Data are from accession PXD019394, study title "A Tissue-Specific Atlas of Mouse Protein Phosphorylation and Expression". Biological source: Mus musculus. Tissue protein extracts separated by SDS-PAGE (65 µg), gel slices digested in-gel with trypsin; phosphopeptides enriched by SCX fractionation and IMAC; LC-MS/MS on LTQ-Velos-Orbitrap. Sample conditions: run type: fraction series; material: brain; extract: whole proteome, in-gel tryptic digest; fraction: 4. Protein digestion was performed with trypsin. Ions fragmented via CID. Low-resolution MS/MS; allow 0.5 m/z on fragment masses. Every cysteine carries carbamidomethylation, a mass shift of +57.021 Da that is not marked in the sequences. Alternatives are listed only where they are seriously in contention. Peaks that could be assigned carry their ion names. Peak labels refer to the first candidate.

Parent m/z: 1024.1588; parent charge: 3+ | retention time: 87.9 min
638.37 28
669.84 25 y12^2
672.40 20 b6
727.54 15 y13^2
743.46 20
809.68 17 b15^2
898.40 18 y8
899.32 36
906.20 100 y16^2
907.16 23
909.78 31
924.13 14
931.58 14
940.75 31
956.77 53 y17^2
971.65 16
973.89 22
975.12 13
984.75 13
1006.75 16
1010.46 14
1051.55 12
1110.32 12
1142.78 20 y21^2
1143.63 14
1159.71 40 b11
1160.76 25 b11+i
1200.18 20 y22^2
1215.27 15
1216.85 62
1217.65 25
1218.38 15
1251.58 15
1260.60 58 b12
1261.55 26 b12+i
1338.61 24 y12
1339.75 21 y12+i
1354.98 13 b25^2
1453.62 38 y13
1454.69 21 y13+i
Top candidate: M(ox)LLANIDPFGATPFIDPDLDSLDGYSEK
Match confidence: probable, 90%
Other candidates: -
Calculated monoisotopic mass: 3069.4529 Da
Precursor error: +0.5 ppm
Matched intensity: 55%
Cleavages seen: 8 of 27
Protein's organism: Mus musculus
Precursor neutral mass: 3069.455 Da
Order not fixed by the main ion series: M1-I6, P8-A11, P13-I15, P17-D20, S21-Y25, S26-K28